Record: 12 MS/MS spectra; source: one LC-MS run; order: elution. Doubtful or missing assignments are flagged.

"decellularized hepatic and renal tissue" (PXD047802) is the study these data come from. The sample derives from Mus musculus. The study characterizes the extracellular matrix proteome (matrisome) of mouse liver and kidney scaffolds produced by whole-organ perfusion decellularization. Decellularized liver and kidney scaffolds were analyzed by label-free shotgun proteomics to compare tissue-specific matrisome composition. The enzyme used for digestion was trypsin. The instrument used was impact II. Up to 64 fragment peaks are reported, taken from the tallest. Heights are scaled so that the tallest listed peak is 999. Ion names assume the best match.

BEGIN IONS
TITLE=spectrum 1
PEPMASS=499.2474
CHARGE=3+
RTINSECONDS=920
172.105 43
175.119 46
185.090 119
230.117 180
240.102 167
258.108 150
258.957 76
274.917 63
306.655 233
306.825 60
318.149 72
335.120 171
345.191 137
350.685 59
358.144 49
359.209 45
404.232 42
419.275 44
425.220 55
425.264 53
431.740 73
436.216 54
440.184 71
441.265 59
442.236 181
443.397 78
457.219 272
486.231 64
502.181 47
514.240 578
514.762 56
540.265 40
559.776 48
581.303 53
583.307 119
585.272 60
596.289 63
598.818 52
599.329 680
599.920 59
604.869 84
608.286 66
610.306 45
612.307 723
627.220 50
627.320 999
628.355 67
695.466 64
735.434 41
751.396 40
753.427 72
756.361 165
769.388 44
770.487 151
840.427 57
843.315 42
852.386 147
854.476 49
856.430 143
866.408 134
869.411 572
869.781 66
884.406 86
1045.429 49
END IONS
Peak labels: 175.119 = y1 +R; 345.191 = y3 +P[Oxidation]G; 442.236 = y4 +P; 612.307 = y6 +P[Oxidation]G; 306.655 = y6^2; 756.361 = y8 +GS; 869.411 = y9 +P[Oxidation]; 457.219 = b4; 514.240 = b5 +G; 627.320 = b6 +I; 884.406 = b9 +P[Oxidation]GS; 425.220 = y4-NH3; 852.386 = y9-NH3; 440.184 = b4-NH3; 610.306 = b6-NH3; 866.408 = b9-H2O; 599.329 = a6; 856.430 = a9; 258.108 = P[Oxidation]GS internal
Call: RGQDGIP[Oxidation]GSP[Oxidation]GPP[Oxidation]GR [more likely than not, 75%]; alternatively another sequence or form [less likely, 25%]

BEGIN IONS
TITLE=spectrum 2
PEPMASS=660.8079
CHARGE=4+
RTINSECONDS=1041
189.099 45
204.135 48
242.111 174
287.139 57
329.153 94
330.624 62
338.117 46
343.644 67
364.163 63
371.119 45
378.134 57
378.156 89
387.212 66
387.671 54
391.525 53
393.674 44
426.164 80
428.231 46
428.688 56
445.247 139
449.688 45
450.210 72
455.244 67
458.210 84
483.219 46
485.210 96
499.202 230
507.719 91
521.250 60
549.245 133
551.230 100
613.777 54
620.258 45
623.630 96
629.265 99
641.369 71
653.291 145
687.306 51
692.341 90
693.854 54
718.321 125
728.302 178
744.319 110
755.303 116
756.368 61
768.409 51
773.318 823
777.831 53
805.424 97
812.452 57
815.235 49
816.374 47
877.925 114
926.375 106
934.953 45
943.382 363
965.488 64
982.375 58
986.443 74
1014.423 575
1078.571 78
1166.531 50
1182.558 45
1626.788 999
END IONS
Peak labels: 204.135 = y2 +GK; 445.247 = y5 +GPS; 641.369 = y7 +PV; 965.488 = y11; 1078.571 = y12 +P[Oxidation]; 1626.788 = y18; 877.925 = y20^2 +GA; 329.153 = b3 +GDR; 629.265 = b6 +GEN; 343.644 = b7^2 +G; 773.318 = b8 +S; 943.382 = b10 +P[Oxidation]G; 1014.423 = b11 +A; 507.719 = b11^2; 755.303 = b8-H2O; 378.156 = b8-H2O^2; 926.375 = b10-NH3; 499.202 = b11-NH3^2; 1166.531 = b26-H2O^2; 483.219 = P[Oxidation]GAP[Oxidation]GA internal; 549.245 = P[Oxidation]GAP[Oxidation]GH internal
Call: GDRGENGSP[Oxidation]GAP[Oxidation]GAP[Oxidation]GHP[Oxidation]GPP[Oxidation]GPVGPSGK [less likely, 30%]; alternatively another sequence or form [more likely than not, 70%]

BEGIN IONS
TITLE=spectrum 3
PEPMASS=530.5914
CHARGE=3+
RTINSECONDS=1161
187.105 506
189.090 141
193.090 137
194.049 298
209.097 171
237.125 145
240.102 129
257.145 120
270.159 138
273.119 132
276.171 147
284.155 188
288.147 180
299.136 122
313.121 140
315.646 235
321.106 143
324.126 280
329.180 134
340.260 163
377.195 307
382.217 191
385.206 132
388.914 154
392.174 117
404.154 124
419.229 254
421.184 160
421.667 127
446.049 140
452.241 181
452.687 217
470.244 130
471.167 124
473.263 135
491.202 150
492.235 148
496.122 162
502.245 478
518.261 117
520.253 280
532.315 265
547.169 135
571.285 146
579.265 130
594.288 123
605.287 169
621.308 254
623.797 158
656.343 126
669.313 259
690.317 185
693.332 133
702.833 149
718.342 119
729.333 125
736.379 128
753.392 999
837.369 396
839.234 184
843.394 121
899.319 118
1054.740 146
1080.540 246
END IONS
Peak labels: 187.105 = y2 +PA; 656.343 = y6; 753.392 = y7 +P; 377.195 = y7^2; 324.126 = b3 +EGH; 421.184 = b4 +P; 520.253 = b5 +V; 621.308 = b6 +T; 837.369 = b8 +SE; 502.245 = b5-H2O; 690.317 = b7-H2O; 693.332 = b13-H2O^2; 385.206 = PVTS internal
Call: EGHPVTSEPSRPEPA [almost certain, 99%]
Precursor error: +2.7 ppm | Share of listed intensity explained: 34% | Backbone bonds with an ion: 7 of 14 | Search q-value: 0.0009 | Order taken from the database: E1-H3, S7-E8, S10-E13, P14-A15

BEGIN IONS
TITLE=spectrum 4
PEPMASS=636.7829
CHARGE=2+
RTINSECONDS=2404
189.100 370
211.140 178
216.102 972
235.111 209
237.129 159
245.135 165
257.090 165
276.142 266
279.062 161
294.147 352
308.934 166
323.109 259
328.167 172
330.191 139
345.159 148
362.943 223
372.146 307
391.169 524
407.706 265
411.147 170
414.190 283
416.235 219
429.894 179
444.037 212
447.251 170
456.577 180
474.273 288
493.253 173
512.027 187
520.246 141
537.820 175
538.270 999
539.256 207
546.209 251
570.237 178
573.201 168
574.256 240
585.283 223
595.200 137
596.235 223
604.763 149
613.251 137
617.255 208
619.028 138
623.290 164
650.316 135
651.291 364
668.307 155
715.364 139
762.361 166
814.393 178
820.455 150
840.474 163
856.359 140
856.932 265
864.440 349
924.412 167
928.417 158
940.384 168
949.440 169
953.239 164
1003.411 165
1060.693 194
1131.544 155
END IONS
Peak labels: 294.147 = y2 +M[Oxidation]K; 538.270 = y4 +PF; 814.393 = y6 +FE; 928.417 = y7 +N; 216.102 = b2 +SQ; 474.273 = y4-CH4SO
Call: SQENFEPFM[Oxidation]K [more likely than not, 75%]; alternatively SQENFEP[Oxidation]FMK [less likely, 20%]

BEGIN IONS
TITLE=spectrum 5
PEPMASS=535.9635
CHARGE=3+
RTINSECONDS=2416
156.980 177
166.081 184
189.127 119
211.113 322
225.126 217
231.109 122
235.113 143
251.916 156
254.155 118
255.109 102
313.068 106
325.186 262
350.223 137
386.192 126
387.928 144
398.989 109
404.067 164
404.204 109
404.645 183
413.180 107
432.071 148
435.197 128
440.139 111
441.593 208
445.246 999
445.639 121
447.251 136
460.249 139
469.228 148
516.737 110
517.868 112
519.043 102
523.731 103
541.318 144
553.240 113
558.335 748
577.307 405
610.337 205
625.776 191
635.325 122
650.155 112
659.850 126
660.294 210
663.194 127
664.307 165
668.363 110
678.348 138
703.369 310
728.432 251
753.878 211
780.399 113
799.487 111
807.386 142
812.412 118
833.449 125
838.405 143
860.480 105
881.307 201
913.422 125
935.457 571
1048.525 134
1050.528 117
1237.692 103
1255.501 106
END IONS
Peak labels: 445.246 = y4; 558.335 = y5 +I; 728.432 = y7 +GI; 799.487 = y8 +A; 703.369 = y14^2; 635.325 = b6; 807.386 = b8 +AT; 404.204 = b8^2; 935.457 = b10 +AG; 1048.525 = b11 +I; 541.318 = y5-NH3; 610.337 = y12-H2O^2; 254.155 = b3-H2O; 435.197 = APHE internal
Call: VTAPHEATAGIIGVNR [more likely than not, 75%]; alternatively another sequence or form [less likely, 25%]

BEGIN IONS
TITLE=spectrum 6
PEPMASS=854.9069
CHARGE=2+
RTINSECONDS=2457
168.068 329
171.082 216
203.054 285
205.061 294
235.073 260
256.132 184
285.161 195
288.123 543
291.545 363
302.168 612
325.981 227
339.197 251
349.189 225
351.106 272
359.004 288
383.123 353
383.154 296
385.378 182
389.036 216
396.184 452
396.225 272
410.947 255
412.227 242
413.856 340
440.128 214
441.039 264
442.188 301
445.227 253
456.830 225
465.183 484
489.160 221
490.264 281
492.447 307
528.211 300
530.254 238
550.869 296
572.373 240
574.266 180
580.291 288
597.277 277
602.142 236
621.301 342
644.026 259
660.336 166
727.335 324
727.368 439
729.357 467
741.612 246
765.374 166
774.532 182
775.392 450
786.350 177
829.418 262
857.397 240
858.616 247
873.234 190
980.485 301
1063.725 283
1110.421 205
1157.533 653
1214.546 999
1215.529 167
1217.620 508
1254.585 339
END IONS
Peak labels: nothing assigned
Call: no confident match

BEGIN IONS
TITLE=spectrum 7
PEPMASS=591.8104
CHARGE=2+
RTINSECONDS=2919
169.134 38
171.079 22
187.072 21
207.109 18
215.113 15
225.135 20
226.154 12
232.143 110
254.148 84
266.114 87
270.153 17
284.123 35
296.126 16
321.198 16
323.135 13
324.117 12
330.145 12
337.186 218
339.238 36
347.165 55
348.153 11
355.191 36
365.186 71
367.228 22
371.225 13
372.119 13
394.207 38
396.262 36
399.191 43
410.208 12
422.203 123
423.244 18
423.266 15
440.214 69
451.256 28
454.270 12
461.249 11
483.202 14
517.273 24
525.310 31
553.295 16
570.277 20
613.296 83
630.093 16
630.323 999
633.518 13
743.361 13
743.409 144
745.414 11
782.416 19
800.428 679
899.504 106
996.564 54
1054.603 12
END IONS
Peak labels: 745.414 = y8; 899.504 = y10 +PG; 996.564 = y11 +P; 187.072 = b2 +EG; 284.123 = b3 +P; 461.249 = b10^2; 266.114 = b3-H2O
Call: EGPPGVAGQKGSV [less likely, 30%]; alternatively another sequence or form [more likely than not, 70%]

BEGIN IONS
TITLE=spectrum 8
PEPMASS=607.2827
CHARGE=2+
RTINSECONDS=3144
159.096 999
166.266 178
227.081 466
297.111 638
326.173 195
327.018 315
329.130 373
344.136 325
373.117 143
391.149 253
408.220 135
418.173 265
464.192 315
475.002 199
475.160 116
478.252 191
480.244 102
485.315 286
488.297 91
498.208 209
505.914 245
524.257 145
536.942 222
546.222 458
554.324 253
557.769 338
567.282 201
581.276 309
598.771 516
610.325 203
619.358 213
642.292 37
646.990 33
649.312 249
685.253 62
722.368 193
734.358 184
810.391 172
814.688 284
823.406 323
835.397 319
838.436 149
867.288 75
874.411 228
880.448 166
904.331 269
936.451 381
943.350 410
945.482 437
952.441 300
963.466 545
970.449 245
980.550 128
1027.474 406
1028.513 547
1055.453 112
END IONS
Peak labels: 480.244 = y4; 722.368 = y6 +LE; 823.406 = y7 +T; 970.449 = y8 +M[Oxidation]; 1027.474 = y9 +G; 952.441 = y8-H2O; 598.771 = precursor-NH3^2
Call: WGM[Oxidation]TLEEGFK [highly likely, 90%]
Precursor error: +1.9 ppm | Share of listed intensity explained: 14% | Backbone bonds with an ion: 5 of 9 | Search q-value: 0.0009 | Order taken from the database: L5-E6, E7-K10

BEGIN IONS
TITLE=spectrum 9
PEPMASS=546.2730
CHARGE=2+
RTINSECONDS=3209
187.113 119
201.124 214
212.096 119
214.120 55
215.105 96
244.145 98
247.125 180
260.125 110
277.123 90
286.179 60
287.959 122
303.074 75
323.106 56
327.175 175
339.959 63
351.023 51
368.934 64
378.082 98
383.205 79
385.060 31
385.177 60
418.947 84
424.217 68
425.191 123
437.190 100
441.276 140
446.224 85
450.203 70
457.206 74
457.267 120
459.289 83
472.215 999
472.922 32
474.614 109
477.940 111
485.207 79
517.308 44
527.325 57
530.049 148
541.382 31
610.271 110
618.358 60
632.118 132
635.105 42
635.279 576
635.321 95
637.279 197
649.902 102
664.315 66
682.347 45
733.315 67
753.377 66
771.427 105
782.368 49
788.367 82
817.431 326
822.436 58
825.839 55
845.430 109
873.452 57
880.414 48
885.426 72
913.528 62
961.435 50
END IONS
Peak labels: nothing assigned
Call: none found

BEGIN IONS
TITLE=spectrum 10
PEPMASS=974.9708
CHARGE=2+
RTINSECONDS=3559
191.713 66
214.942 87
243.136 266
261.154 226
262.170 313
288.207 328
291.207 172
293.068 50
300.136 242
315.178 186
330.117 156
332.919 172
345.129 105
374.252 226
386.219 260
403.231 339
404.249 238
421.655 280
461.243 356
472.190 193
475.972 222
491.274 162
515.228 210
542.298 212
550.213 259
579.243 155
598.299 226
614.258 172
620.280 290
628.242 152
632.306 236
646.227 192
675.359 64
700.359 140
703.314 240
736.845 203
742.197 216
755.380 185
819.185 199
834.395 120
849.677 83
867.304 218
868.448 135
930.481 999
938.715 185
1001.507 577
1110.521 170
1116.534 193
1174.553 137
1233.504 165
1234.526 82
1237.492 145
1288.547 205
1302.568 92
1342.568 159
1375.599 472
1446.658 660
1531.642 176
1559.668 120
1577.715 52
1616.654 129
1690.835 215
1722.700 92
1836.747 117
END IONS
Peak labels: 288.207 = y2 +LR; 403.231 = y3 +D; 675.359 = y6 +ANS; 930.481 = y9 +PGT; 1001.507 = y10 +A; 1375.599 = y14; 1446.658 = y15 +A; 374.252 = b3 +LFL; 1116.534 = b11; 461.243 = FLEA internal
Call: LFLEASDGDAPGTANSDLR [highly likely, 90%]
Precursor error: +4.9 ppm | Share of listed intensity explained: 31% | Backbone bonds with an ion: 9 of 18 | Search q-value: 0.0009 | Order taken from the database: L1-L3, S6-D9, G12-T13, A14-S16, L18-R19

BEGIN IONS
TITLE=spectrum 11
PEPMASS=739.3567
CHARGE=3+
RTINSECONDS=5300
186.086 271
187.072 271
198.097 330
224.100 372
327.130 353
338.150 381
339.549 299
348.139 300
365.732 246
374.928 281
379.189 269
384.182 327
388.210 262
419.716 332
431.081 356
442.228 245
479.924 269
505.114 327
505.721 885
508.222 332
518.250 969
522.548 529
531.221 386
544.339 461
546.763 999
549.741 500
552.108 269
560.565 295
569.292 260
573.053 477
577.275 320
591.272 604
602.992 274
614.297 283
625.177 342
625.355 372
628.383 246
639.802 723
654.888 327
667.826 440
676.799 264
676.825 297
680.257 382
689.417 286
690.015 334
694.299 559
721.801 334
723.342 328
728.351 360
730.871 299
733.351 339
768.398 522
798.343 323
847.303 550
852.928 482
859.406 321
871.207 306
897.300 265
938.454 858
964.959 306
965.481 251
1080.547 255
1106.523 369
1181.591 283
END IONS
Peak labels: nothing assigned
Call: unknown

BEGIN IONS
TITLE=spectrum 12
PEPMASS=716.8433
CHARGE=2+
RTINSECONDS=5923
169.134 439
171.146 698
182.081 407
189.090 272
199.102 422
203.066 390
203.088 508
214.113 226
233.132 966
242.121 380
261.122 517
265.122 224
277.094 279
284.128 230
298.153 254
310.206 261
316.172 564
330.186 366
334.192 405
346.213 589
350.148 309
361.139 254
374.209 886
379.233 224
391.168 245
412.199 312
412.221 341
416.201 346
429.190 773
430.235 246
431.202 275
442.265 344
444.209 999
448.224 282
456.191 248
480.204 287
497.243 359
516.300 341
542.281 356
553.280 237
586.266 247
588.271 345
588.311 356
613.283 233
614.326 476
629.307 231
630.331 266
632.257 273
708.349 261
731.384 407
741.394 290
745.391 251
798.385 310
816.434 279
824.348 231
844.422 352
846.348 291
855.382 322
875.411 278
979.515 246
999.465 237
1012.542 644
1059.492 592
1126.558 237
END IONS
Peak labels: 429.190 = y3 +HSW; 542.281 = y4 +L; 1059.492 = y9; 261.122 = b2 +M[Oxidation]L; 374.209 = b3 +I; 233.132 = a2; 346.213 = a3
Call: M[Oxidation]LISSEDVLHSW [less likely, 35%]; alternatively another sequence or form [more likely than not, 65%]